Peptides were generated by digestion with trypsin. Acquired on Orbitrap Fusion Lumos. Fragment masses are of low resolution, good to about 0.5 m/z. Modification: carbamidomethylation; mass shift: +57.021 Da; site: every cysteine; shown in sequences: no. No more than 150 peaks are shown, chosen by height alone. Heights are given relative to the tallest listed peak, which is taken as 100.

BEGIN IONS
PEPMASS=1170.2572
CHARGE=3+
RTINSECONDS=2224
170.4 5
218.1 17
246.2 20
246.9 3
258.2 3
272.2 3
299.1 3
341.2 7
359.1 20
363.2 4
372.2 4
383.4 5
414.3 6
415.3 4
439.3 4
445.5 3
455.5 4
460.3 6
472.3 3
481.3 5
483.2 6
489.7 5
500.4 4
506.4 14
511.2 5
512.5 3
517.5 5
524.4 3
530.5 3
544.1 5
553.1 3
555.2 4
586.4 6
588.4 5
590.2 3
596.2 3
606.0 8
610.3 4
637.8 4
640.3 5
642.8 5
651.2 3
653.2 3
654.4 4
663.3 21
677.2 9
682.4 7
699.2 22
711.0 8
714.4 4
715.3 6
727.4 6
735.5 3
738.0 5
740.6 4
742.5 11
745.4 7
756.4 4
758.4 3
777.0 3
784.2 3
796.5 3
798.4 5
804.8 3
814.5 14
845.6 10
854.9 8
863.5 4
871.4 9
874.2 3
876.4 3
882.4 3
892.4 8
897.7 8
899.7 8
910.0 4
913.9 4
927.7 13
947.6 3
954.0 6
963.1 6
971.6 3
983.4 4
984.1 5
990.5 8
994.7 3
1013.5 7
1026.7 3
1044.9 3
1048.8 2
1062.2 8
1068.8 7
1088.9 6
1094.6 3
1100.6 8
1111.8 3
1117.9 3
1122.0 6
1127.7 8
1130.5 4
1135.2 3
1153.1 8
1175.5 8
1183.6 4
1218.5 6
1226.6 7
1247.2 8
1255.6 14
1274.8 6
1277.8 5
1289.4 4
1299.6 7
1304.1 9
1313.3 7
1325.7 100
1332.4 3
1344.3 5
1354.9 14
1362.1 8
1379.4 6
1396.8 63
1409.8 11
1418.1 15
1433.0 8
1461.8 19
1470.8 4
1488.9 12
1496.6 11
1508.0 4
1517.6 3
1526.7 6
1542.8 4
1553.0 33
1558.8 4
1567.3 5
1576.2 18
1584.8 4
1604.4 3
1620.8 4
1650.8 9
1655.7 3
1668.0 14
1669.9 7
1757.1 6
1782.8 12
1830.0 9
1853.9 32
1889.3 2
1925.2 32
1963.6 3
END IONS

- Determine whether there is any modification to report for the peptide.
  The answer is no.

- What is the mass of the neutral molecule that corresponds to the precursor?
  First m/z − 1.00728, then × 3: 3507.750 Da.

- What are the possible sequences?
  NMITGASQADNAVLVVAADDGVAPQTQEHVFLAR
Probability correct: 99%

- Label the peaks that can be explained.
  506.4 y4 | 742.5 y6 | 871.4 y7 | 1100.6 y9 | 1325.7 y11 | 663.3 y11^2+ | 1396.8 y12 | 699.2 y12^2+ | 1553.0 y14 | 1782.8 y16 | 1853.9 y17 | 927.7 y17^2+ | 1925.2 y18 | 963.1 y18^2+ | 1062.2 y20^2+ | 1418.1 y27^2+ | 1496.6 y29^2+ | 460.3 b4 | 1584.8 b16 | 1650.8 y15-17 | 854.9 b18-18^2+ | 218.1 a2 | 246.2 y2 or b2 | 359.1 b3 or y3 | 1255.6 b13-18 or b26^2+ | 1576.2 y31^2+ or b31^2+ | 1668.0 y15 or b33^2+

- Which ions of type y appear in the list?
  y4, y6, y7, y9, y11, y12, y14, y16, y17, y18, y20, y27 and y29.